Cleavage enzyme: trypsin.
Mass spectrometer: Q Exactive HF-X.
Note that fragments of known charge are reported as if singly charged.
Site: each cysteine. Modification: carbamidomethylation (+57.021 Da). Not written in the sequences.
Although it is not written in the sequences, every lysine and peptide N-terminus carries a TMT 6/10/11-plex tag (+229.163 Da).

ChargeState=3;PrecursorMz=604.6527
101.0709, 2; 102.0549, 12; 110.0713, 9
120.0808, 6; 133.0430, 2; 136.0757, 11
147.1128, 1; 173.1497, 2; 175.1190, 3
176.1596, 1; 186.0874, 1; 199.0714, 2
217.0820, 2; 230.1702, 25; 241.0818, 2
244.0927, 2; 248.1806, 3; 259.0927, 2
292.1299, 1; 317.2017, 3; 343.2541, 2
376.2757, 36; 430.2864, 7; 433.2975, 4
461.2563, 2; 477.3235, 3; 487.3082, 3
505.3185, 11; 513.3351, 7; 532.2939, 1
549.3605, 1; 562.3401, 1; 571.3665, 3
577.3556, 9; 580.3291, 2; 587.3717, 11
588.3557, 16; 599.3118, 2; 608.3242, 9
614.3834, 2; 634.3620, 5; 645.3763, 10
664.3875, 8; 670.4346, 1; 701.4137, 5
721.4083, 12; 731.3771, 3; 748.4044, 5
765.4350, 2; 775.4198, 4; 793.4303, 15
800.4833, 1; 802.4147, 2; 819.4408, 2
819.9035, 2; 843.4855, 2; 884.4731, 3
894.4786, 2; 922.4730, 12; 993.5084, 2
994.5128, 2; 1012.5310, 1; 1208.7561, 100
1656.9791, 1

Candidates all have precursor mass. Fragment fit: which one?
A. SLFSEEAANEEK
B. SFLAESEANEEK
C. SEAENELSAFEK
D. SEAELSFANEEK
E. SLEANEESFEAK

Candidate A.

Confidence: almost certain
Peak labels:
mz,ion
376.28,y1
505.32,y2
634.36,y3
748.40,y4
819.44,y5
317.20,b1
430.29,b2
577.36,b3
664.39,b4
793.43,b5
922.47,b6
993.51,b7
487.31,y2-H2O
731.38,y4-NH3
802.41,y5-NH3
775.42,b5-H2O
549.36,a3
765.44,a5
894.48,a6
102.05,imm E
120.08,imm F
230.17,intact tag
994.51,b7 13C